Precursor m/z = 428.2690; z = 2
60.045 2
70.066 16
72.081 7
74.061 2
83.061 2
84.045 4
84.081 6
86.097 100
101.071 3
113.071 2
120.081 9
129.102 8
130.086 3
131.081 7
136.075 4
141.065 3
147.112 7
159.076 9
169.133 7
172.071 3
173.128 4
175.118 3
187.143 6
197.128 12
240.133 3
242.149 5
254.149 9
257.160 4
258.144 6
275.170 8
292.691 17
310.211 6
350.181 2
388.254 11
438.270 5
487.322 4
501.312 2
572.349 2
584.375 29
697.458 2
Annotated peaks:
175.118 y1
487.322 y3
584.375 y4
292.691 y4^2+
697.458 y5
159.076 b2
141.065 b2-H2O
254.149 b3-H2O
131.081 a2
60.045 Imm-S
70.066 Imm-P
86.097 Imm-L/I
Candidates, best first:
#1 ASLPRRR: 95%
Monoisotopic mass: 854.5199 Da; Mass error: +4.2 ppm; Explained intensity: 59%; Bond coverage: 4 of 6; Protein match: VWFA domain-containing protein (A0A671X2H5); Protein positions: 1758-1764; Stretches of unproven order: A1-S2

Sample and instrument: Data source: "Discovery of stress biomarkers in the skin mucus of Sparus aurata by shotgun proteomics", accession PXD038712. organism=Sparus aurata. Skin mucus diluted, solubilised with DTT/EDTA buffer, cleaned up with a 2D clean-up kit, SP3 preparation, trypsin/LysC digestion; nanoLC C18 (50 cm) on Q Exactive, positive DDA top-10 HCD. Recorded for this sample: material: skin mucus; treatment: hypoxia. The peptides result from digestion with trypsin. Acquisition instrument: Q Exactive.